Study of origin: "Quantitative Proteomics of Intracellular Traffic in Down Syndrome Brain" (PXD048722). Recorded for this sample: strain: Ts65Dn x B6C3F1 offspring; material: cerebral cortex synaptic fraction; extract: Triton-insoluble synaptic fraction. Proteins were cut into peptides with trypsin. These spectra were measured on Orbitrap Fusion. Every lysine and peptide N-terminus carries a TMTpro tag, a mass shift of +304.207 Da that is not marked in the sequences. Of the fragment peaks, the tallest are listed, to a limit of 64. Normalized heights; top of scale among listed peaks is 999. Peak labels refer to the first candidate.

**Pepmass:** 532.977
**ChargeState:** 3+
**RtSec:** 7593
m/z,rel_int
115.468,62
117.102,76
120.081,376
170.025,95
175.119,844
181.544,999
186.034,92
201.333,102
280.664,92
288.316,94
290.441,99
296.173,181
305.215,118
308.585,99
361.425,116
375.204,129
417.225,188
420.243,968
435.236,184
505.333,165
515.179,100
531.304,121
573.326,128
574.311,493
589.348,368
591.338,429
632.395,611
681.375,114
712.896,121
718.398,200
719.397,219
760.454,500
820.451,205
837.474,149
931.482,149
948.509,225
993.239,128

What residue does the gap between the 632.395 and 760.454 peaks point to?
Here the gap is 128.059, a match for glutamine (Q) with its residue mass of 128.059.

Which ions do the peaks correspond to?
y1 +R at 175.119, y4 +PYR at 591.338, y4²⁺ at 296.173, y6 +FV at 837.474, y9²⁺ +IVQ at 589.348, b1 +D at 420.243, b3 +IV at 632.395, b4 +Q at 760.454, y4-H2O at 573.326, y4-NH3 at 574.311, y6-NH3 at 820.451, y7-NH3 at 948.509, a2 at 505.333, int VQF at 375.204, int PYR at 417.225, immonium F at 120.081, intact tag at 305.215

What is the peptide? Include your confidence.
* DIVQFVPYRR, 99%

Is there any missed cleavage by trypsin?
missed=1; after R9.

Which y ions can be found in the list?
y1, y4, y6 and y9.

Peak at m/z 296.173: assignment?
The peak at m/z 296.173 is the ion y4²⁺, which here means the last 4 residues (PYRR), charge 2+.

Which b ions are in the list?
b1, b3 and b4.